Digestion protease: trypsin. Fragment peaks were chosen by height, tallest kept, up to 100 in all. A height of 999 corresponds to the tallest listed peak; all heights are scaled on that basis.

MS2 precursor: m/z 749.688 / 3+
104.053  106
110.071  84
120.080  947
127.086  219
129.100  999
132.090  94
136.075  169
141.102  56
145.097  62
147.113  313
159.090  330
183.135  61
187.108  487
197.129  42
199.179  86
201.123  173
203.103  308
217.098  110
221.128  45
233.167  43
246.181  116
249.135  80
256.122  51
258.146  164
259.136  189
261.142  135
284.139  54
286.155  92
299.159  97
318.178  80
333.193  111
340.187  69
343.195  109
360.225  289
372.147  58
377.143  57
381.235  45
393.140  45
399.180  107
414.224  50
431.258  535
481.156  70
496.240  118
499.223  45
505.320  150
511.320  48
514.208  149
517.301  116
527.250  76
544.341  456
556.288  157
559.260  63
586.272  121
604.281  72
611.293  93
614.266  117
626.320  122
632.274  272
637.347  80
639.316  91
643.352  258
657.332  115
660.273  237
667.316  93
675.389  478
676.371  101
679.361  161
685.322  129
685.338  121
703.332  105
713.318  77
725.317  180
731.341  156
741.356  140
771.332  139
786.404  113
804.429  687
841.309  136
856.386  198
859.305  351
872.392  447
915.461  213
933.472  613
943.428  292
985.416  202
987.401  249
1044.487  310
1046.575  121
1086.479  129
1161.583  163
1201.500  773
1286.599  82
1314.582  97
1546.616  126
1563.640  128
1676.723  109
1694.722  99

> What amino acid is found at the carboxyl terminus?
Lysine (K)

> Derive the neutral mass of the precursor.
2246.042 Da = 3 × (m/z − 1.00728).

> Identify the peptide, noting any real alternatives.
#1 DVKPWDDETDLEEMLANVK | almost certain, 99%

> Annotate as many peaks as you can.
imm M: 104.053
y1-H2O: 129.100
y1: 147.113
imm W: 159.090
a2: 187.108
y2: 246.181
b3: 343.195
y3: 360.225
y4: 431.258
y5: 544.341
b5: 626.320
y6: 675.389
b12-H2O(2+): 713.318
b6: 741.356
y7: 804.429
b7: 856.386
y8-H2O: 915.461
y8: 933.472
b8: 985.416
b9: 1086.479
y10: 1161.583
b10: 1201.500
b11: 1314.582

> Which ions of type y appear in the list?
y1, y2, y3, y4, y5, y6, y7, y8 and y10.

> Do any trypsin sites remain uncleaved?
No site was missed.

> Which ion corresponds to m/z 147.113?
The peak at m/z 147.113 belongs to y1, i.e. the last residue (K), charge 1+.

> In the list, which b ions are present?
b3, b5, b6, b7, b8, b9, b10 and b11.